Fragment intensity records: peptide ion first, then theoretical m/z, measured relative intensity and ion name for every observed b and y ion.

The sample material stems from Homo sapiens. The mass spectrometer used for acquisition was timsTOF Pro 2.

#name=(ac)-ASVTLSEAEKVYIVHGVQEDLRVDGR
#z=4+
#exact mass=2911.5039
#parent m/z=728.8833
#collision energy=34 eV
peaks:
232.14 (7963) <y2>
300.16 (3388) <b3>
358.21 (8305) <y6²⁺>
401.20 (1694) <b4>
601.32 (2541) <b6>
622.32 (9999) <y11²⁺>
690.85 (4575) <y12²⁺>
715.42 (1864) <y6>
740.39 (3899) <y13²⁺>
878.46 (8642) <y15²⁺>
927.99 (4238) <y16²⁺>
1056.56 (6611) <y18²⁺>
1320.67 (3388) <b12>
1380.70 (1864) <y12>
$$$$

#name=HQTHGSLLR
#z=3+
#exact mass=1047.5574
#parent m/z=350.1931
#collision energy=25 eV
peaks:
252.62 (5532) <b4²⁺>
266.12 (5800) <b2>
281.13 (3999) <b5²⁺>
288.20 (4133) <y2>
341.70 (5131) <y6²⁺>
367.17 (2734) <b3>
401.29 (800) <y3>
488.32 (1800) <y4>
545.34 (9999) <y5>
561.25 (3332) <b5>
682.40 (1466) <y6>
761.37 (666) <b7>
$$$$

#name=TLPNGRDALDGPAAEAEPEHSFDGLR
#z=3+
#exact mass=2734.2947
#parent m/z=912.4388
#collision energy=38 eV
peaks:
345.22 (4101) <y3>
529.26 (9999) <y9²⁺>
593.78 (5771) <y10²⁺>
607.32 (6284) <y5>
629.30 (7177) <y11²⁺>
639.83 (6152) <b13²⁺>
694.35 (1282) <y6>
729.34 (5512) <y13²⁺>
739.87 (1410) <b15²⁺>
754.38 (3205) <b7>
775.38 (5258) <b16²⁺>
825.42 (1282) <b8>
831.41 (7690) <y7>
841.89 (2693) <y16²⁺>
899.41 (5898) <y17²⁺>
1021.48 (3076) <b20²⁺>
1053.53 (5639) <b10>
1057.51 (1410) <y9>
1110.55 (1282) <b11>
1155.54 (1282) <y22²⁺>
1186.55 (2563) <y10>
1196.05 (9486) <b23²⁺>
1257.59 (1282) <y11>
1261.09 (3076) <y24²⁺>
1349.68 (2820) <b14>
1386.63 (1282) <y12>
1678.80 (1410) <b17>
$$$$

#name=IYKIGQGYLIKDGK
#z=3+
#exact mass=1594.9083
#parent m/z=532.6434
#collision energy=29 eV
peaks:
277.15 (5454) <b2>
319.16 (3247) <y3>
337.22 (4675) <y6²⁺>
447.26 (5322) <y4>
447.26 (1299) <y8²⁺>
518.33 (4934) <b4>
560.34 (9999) <y5>
596.34 (5712) <y11²⁺>
660.39 (1817) <y12²⁺>
673.42 (2856) <y6>
696.90 (2856) <b12²⁺>
725.41 (2986) <b13²⁺>
741.92 (1428) <y13²⁺>
760.44 (3635) <b7>
836.49 (1688) <y7>
893.51 (1428) <y8>
1078.59 (3506) <y10>
1191.67 (7143) <y11>
$$$$

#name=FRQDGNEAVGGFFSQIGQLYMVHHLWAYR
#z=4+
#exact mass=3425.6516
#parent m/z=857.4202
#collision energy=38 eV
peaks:
304.18 (1294) <b2>
338.18 (3410) <y2>
409.22 (1412) <y3>
424.19 (5175) <b7²⁺>
432.24 (2353) <b3>
459.71 (3059) <b8²⁺>
491.75 (4707) <y7²⁺>
509.24 (2942) <b9²⁺>
537.75 (9999) <b10²⁺>
547.26 (2705) <b4>
566.26 (9291) <b11²⁺>
595.30 (5410) <y4>
604.28 (9647) <b5>
606.81 (3293) <y9²⁺>
639.80 (4941) <b12²⁺>
688.34 (2705) <y10²⁺>
708.38 (3647) <y5>
713.33 (4353) <b13²⁺>
718.33 (5883) <b6>
756.85 (4587) <b14²⁺>
808.91 (1177) <y12²⁺>
837.42 (8354) <y13²⁺>
845.44 (8114) <y6>
847.37 (3530) <b7>
893.96 (6118) <y14²⁺>
918.41 (5175) <b8>
957.99 (5410) <y15²⁺>
982.50 (4118) <y7>
1001.51 (5883) <y16²⁺>
1017.47 (4941) <b9>
1074.50 (2824) <b10>
1075.04 (2824) <y17²⁺>
1081.57 (4118) <y8>
1131.52 (2470) <b11>
1148.58 (5766) <y18²⁺>
1177.09 (1177) <y19²⁺>
1205.60 (7997) <y20²⁺>
1255.13 (3410) <y21²⁺>
1278.59 (2705) <b12>
1290.65 (2588) <y22²⁺>
1425.65 (1294) <b13>
1616.82 (1177) <y12>
$$$$

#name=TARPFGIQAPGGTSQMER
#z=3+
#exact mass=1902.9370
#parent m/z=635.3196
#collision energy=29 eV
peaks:
329.19 (1846) <b3>
372.21 (2202) <b7²⁺>
426.25 (1964) <b4>
435.20 (893) <y3>
436.24 (2380) <b8²⁺>
471.76 (4106) <b9²⁺>
481.72 (9999) <y9²⁺>
517.24 (4345) <y10²⁺>
573.31 (1964) <b5>
627.83 (3452) <b13²⁺>
630.34 (7021) <b6>
650.29 (4880) <y5>
743.42 (4702) <b7>
751.34 (655) <y6>
808.36 (1846) <y7>
865.38 (2798) <y8>
865.42 (2202) <b17²⁺>
871.48 (1488) <b8>
942.52 (3215) <b9>
962.44 (8451) <y9>
1033.47 (2917) <y10>
1153.61 (714) <b12>
1161.53 (1190) <y11>
$$$$

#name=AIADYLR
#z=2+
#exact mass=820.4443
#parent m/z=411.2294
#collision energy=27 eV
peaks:
288.20 (3471) <y2>
451.27 (9667) <y3>
566.29 (6611) <y4>
637.33 (9999) <y5>
750.41 (3139) <y6>
$$$$

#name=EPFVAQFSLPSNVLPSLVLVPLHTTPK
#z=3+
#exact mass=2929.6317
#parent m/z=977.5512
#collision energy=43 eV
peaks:
374.17 (3506) <b3>
503.31 (4123) <y9²⁺>
544.28 (1134) <b5>
552.84 (3195) <y10²⁺>
583.32 (4741) <y5>
672.34 (2783) <b6>
696.40 (2268) <y6>
701.43 (9999) <y13²⁺>
757.97 (1134) <y14²⁺>
793.46 (2885) <y7>
892.53 (4846) <y8>
906.44 (3711) <b8>
956.57 (8661) <y18²⁺>
1005.61 (3918) <y9>
1013.11 (4331) <y19²⁺>
1019.52 (4226) <b9>
1056.62 (2680) <y20²⁺>
1104.68 (1134) <y10>
1194.19 (5566) <y22²⁺>
1217.76 (3813) <y11>
1317.65 (3401) <b12>
1401.85 (3711) <y13>
1416.72 (3918) <b13>
1529.80 (3711) <b14>
$$$$

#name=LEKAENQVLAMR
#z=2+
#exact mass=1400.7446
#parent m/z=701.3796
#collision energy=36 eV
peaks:
306.16 (8075) <y2>
377.20 (1922) <y3>
442.27 (7885) <b4>
490.28 (4038) <y4>
571.31 (5576) <b5>
589.35 (9999) <y5>
685.35 (5771) <b6>
717.41 (1922) <y6>
831.45 (7309) <y7>
912.48 (4614) <b8>
960.49 (8461) <y8>
1031.53 (2115) <y9>
1159.63 (9613) <y10>
$$$$

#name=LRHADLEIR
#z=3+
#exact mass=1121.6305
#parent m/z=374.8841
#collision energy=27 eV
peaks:
270.19 (6352) <b2>
288.20 (8705) <y2>
297.16 (7880) <b5²⁺>
407.25 (9999) <b3>
417.25 (5766) <y3>
418.22 (6586) <b7²⁺>
478.29 (7529) <b4>
530.33 (7529) <y4>
593.32 (7411) <b5>
645.36 (3293) <y5>
706.40 (1177) <b6>
716.39 (2705) <y6>
$$$$